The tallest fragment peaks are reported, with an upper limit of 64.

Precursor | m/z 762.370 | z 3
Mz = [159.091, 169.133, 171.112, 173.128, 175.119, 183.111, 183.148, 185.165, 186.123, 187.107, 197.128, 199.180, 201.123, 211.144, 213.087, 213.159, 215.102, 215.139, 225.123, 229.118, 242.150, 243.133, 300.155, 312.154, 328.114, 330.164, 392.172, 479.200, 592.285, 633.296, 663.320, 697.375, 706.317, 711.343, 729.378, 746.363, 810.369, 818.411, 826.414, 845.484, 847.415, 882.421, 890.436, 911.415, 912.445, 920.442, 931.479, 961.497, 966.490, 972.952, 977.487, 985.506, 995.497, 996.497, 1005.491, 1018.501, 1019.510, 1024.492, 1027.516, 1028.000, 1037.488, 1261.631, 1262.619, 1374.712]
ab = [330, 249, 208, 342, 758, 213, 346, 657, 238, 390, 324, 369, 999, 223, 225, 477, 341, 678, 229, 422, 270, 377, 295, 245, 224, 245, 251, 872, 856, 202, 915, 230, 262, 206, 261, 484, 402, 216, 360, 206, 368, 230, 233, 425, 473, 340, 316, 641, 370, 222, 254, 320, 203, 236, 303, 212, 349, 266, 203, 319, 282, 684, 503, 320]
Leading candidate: VLQMLRDEFELTM[+15.9949]ALSGC[+57.0215]R, fairly high, 90%
Modifications: oxidation on M13 and carbamidomethylation on C18; Molecular formula: C96H161N27O31S3; Theoretical neutral mass: 2284.1014 Da; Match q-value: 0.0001; Residues whose order the peaks leave open: V1-L2, M4-E8, F9-E10, G17-C18
Peak assignments: 175.119 y(1)+ +R; 392.172 y(3)+ +GC[+57.0215]; 479.200 y(4)+ +S; 592.285 y(5)+ +L; 663.320 y(6)+ +A; 810.369 y(7)+ +M[+15.9949]; 911.415 y(8)+ +T; 1024.492 y(9)+ +L; 972.952 y(16)++; 213.159 b(2)+ +VL; 985.506 b(8)+; 1261.631 b(10)+ +FE; 1374.712 b(11)+ +L; 847.415 b(14)++ +TM[+15.9949]A; 746.363 y(7)-CH4SO+; 706.317 y(12)-H2O++; 729.378 b(12)-H2O++; 185.165 a(2)+

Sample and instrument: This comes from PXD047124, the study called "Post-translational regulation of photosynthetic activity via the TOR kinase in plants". Material from Nicotiana benthamiana was analysed. Experimental condition: material: leaf; treatment: biotin labelling; time: 2 h; extract: streptavidin enrichment of biotinylated proteins. Digested with trypsin. The spectra come from Q Exactive, and fragmentation was by HCD.